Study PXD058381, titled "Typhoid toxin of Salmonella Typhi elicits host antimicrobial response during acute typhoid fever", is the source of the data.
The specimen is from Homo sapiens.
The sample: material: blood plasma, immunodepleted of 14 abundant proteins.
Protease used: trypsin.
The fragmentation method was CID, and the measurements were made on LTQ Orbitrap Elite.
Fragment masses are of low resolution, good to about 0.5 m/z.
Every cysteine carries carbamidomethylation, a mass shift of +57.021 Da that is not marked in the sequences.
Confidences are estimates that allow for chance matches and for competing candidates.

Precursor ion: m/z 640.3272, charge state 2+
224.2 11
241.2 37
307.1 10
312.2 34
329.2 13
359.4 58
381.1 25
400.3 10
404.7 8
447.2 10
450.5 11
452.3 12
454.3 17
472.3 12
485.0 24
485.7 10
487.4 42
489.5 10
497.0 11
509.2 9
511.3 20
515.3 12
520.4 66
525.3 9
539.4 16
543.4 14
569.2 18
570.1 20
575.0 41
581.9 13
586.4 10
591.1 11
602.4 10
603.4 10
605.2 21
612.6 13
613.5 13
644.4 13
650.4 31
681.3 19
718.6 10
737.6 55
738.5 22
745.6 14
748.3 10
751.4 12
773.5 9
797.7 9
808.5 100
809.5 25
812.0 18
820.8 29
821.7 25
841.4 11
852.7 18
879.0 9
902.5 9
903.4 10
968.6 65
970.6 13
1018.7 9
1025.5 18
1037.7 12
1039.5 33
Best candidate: [Formyl]-IVACASYKPSR (prob. 0.85); or something else (prob. 0.15)
Modified residues: formylation on the N-terminus | Precursor error: +0.6 ppm | Share of listed intensity explained: 53% | Cleavages seen: 9 of 10 | Protein match: Complement C5 (C5, P01031) | Protein's organism: Homo sapiens
Annotated peaks: 359.4 -> y3, 487.4 -> y4, 650.4 -> y5, 737.6 -> y6, 808.5 -> y7, 968.6 -> y8, 485.0 -> y8²⁺, 1039.5 -> y9, 520.4 -> y9²⁺, 570.1 -> y10²⁺, 241.2 -> b2, 312.2 -> b3, 472.3 -> b4, 543.4 -> b5, 1018.7 -> b9, 454.3 -> b4-H2O, 525.3 -> b5-H2O, 903.4 -> b8-H2O, 738.5 -> y6 isotope, 809.5 -> y7 isotope